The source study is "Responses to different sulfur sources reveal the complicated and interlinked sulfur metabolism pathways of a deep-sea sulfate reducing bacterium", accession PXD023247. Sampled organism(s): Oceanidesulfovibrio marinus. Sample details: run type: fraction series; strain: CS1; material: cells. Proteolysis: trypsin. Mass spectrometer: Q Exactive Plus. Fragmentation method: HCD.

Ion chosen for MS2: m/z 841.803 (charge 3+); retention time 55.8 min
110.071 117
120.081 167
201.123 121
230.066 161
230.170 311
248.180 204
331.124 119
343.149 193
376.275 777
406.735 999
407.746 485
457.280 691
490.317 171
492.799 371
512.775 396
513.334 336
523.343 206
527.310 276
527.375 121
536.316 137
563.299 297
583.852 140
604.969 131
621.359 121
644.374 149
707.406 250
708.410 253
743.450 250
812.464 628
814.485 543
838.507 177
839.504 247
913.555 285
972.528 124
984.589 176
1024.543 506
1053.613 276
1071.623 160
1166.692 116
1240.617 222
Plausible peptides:
1. [TMT6plex]-ALLTDAVASLVDTPDPAMHK[TMT6plex]: 99%
Modified residues: a TMT 6/10/11-plex tag on the N-terminus and a TMT 6/10/11-plex tag on K20
Elemental formula: C106[13C]8H189N25[15N]2O34S
Monoisotopic mass: 2522.3820 Da
Bonds covered: 13 of 19
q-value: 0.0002
Fragment matches:
406.735  y5(2+)
376.275  y1
812.464  y5
814.485  b6
1024.543  y7
512.775  y7(2+)
513.334  y2
230.170  cleaved tag
563.299  y8(2+)
913.555  b7
1053.613  b9-H2O
743.450  b5
1240.617  y9
984.589  b8
1071.623  b9
644.374  y3
201.123  int. SL
527.375  b3
110.071  imm(H)
1166.692  b10-H2O